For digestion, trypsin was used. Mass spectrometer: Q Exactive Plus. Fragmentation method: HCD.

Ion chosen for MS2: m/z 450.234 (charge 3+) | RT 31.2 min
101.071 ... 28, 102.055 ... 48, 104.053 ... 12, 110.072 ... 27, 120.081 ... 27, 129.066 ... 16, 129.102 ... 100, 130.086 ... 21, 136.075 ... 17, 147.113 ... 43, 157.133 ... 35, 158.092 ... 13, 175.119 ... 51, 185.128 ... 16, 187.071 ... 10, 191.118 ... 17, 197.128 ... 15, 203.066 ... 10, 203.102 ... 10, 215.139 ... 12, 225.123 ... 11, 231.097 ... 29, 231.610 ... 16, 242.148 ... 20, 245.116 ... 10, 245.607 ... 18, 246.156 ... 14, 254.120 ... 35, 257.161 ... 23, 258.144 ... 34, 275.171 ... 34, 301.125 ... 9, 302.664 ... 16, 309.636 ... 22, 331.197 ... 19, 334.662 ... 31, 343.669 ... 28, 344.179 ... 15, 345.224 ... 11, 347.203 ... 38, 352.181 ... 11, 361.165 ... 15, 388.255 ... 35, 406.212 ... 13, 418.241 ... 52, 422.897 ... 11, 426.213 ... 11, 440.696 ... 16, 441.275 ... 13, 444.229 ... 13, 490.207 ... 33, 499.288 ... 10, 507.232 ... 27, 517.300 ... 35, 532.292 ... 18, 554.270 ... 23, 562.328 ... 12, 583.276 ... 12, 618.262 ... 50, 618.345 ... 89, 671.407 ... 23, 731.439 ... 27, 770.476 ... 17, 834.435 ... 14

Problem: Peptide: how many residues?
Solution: The peptide is 11 residues long.

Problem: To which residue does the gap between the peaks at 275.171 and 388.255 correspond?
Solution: The gap is 113.084, which matches leucine or isoleucine (L/I), residue mass 113.084.

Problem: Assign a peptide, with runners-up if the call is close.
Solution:
- GRM(ox)EQLTELQK 99%

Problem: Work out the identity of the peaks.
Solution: 101.071 imm. Q; 102.055 imm. E; 104.053 imm. M; 129.102 y1-H2O; 130.086 y1-NH3; 147.113 y1; 245.607 b4++; 257.161 y2-H2O; 258.144 y2-NH3; 275.171 y2; 301.125 b5-NH3++; 309.636 b5++; 344.179 LTE internal; 361.165 b3; 388.255 y3; 444.229 precursor-H2O+++; 490.207 b4; 499.288 y4-H2O; 517.300 y4; 554.270 b5-CH4SO; 618.262 b5; 618.345 y5

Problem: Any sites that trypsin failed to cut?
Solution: Missed after R2; count 1.